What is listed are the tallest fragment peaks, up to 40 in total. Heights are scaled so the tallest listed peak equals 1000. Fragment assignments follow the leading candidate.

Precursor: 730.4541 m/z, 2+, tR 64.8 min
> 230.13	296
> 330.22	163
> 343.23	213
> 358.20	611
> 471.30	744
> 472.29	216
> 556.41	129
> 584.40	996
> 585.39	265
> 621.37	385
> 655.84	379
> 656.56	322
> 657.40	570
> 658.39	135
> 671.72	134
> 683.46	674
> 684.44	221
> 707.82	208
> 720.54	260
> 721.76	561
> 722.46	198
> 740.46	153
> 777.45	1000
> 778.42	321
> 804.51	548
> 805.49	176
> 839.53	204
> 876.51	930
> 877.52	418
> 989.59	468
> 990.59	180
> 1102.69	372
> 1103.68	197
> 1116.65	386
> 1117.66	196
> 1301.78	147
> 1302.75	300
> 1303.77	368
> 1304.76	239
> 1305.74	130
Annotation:
- y3 +NK[TMT6plex]M, 621.37
- y4 +V, 720.54
- y5 +G, 777.45
- y6 +V, 876.51
- y7 +I, 989.59
- y8 +L, 1102.69
- b1 +[TMT6plex]-Q, 358.20
- b2 +L, 471.30
- b3 +I, 584.40
- b4 +V, 683.46
- b5 +G, 740.46
- b6 +V, 839.53
- b5-H2O, 722.46
- a1, 330.22
- a3, 556.41
- precursor-H2O²⁺, 721.76
- b2 13C, 472.29
- b3 13C, 585.39
- b4 13C, 684.44
- y5 13C, 778.42
- y6 13C, 877.52
- y7 13C, 990.59
- y8 13C, 1103.68
Best candidate: [TMT6plex]-QLIVGVNK[TMT6plex]M
Certainty: 99%
Modified residues: a TMT 6/10/11-plex tag on the N-terminus and a TMT 6/10/11-plex tag on K8; Molecular formula: C60[13C]8H120N14[15N]2O16S; Mass error: -4.2 ppm; Share of listed intensity explained: 67%; Termini: one end was not made by the enzyme; Order taken from the database: N7-M9

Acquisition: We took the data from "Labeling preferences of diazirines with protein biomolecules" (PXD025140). The sample was prepared from Homo sapiens. Experimental condition: strain: SK-N-SH; material: cells; extract: streptavidin enrichment of probe-labelled proteins, tryptic peptides; fraction: fraction 4. Enzymatic digestion was performed using trypsin. Fragment spectra were generated by CID and measured on Orbitrap Fusion. Fragment m/z values are accurate only to about 0.5.